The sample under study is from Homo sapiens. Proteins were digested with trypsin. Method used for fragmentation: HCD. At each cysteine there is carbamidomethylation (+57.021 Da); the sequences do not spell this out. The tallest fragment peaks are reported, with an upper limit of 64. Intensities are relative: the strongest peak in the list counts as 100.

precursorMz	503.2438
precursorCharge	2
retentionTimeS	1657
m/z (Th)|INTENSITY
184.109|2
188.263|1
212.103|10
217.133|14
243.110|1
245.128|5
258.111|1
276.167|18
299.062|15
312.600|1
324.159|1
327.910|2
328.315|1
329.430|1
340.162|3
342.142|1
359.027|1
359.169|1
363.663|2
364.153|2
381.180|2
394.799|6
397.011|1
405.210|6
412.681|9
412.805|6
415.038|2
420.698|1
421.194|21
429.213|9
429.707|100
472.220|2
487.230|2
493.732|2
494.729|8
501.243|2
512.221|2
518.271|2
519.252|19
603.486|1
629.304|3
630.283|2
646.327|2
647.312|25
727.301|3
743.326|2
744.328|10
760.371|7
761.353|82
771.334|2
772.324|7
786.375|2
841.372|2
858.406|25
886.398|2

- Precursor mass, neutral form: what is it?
  1004.473 Da, found by subtracting 1.00728 from the m/z and multiplying the difference by 2.

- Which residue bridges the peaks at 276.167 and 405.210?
  The gap comes to 129.043. The residue that fits is glutamine (Q) with deamidation, residue mass 129.043.

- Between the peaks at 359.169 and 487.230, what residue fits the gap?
  Gap: 128.061 | Match: glutamine (Q) | Residue mass: 128.059

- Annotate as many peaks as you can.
  - 276.167: y2
- 405.210: y3
- 519.252: y4
- 647.312: y5
- 324.159: y5^2
- 761.353: y6
- 381.180: y6^2
- 858.406: y7
- 429.707: y7^2
- 245.128: b2
- 359.169: b3
- 487.230: b4
- 501.243: y4-18
- 629.304: y5-18
- 630.283: y5-17
- 744.328: y6-17
- 841.372: y7-17
- 420.698: y7-18^2
- 421.194: y7-17^2
- 342.142: b3-17
- 217.133: a2
- 494.729: precursor-17^2
- 184.109: PN-28 internal
- 212.103: PN internal
- 243.110: NQ internal
- 340.162: PNQ internal

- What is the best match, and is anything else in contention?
  1. FPNQNQ(+0.98)TR, 0.98

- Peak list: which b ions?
  b2, b3 and b4.

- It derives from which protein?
  Cytochrome c oxidase subunit 6B1 (COX6B1, P14854), residues 21 to 28.

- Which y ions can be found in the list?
  y2, y3, y4, y5, y6 and y7.

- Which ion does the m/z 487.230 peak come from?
  m/z 487.230 represents b4, namely the first 4 residues (FPNQ), charge 1+.